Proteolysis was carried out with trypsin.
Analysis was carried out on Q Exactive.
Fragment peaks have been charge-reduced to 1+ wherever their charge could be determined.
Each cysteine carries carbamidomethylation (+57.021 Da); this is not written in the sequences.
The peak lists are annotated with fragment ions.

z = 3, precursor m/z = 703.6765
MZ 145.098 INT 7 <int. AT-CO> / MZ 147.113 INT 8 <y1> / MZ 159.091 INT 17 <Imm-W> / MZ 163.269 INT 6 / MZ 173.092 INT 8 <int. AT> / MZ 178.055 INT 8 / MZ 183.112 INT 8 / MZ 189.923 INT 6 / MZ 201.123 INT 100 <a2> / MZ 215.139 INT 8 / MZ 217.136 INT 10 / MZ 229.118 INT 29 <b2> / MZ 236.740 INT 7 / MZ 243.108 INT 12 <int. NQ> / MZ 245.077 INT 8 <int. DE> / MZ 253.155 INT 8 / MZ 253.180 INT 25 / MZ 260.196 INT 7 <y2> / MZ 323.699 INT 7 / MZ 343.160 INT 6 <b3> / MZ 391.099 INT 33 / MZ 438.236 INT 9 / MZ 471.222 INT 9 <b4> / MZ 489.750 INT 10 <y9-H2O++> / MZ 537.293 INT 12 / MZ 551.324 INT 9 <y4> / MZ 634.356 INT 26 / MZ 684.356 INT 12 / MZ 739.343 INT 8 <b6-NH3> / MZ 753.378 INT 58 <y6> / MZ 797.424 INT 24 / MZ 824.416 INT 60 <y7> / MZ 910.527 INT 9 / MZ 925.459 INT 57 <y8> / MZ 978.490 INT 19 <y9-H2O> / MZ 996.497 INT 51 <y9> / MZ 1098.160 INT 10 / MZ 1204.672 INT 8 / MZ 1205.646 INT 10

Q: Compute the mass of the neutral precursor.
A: 2108.008 Da [(m/z − 1.00728) × 3].

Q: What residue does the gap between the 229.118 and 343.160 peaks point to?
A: Gap of 114.042 observed, consistent with residue mass 114.043 for asparagine (N).

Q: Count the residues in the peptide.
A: The peptide is 18 residues long.

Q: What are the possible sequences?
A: DINQWVDELATASDQYLK
Confidence in the match: 0.99
Runners-up: n/a

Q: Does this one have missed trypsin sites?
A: None present.

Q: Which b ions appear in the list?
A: b2, b3 and b4.

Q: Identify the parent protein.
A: Argonaute 2 (U3MH35), residues 606 to 623 (not unique: other genes encoding it, 1).

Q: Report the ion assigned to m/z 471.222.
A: For m/z 471.222, the assignment is b4: the first 4 residues (DINQ), charge 1+.